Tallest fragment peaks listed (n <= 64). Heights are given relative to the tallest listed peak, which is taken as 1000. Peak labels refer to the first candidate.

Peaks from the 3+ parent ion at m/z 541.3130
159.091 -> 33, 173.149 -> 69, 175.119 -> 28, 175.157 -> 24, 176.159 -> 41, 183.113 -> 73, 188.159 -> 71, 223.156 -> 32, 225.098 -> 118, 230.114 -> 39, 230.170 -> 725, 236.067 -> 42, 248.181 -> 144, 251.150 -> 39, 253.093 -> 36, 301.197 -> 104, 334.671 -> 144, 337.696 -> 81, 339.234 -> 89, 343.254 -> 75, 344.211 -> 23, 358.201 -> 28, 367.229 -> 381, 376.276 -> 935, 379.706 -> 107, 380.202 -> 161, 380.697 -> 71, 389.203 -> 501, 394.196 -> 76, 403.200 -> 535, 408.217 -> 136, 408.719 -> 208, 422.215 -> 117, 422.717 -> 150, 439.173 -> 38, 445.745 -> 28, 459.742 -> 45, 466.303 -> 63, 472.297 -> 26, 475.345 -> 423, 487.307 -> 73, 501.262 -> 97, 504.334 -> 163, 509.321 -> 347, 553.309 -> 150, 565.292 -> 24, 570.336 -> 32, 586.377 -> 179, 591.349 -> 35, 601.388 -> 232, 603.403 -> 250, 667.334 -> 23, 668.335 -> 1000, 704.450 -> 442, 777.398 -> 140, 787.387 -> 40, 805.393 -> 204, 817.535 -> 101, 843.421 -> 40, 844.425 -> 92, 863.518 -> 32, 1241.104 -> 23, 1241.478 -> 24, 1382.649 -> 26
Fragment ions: 376.276 [y1], 475.345 [y2], 603.403 [y3], 704.450 [y4], 817.535 [y5], 367.229 [b1], 553.309 [b2], 668.335 [b3], 334.671 [b3++], 805.393 [b4], 403.200 [b4++], 459.742 [b5++], 586.377 [y3-NH3], 344.211 [y4-NH3++], 787.387 [b4-H2O], 394.196 [b4-H2O++], 501.262 [b6-H2O++], 565.292 [b7-H2O++], 339.234 [a1], 777.398 [a4], 223.156 [internal HL-CO], 225.098 [internal DH-CO], 230.114 [internal TQ], 251.150 [internal HL], 253.093 [internal DH], 439.173 [internal WDH], 159.091 [immonium W], 230.170 [cleaved tag]
Call: (tmt)-HWDHLTQVK(tmt) - 0.99
Modifications: a TMT 6/10/11-plex tag on the N-terminus and a TMT 6/10/11-plex tag on K9; Theoretical neutral mass: 1620.9142 Da; Bond coverage: 8 of 8; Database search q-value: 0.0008; Protein match: Enoyl-CoA hydratase, mitochondrial (ECHS1, P30084); Species: Homo sapiens; Observed mass: 1620.917 Da

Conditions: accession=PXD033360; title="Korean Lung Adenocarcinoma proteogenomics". Source species: Homo sapiens. The proteins had been digested by trypsin. Mass spectrometer: Q Exactive. Fragmentation method: HCD.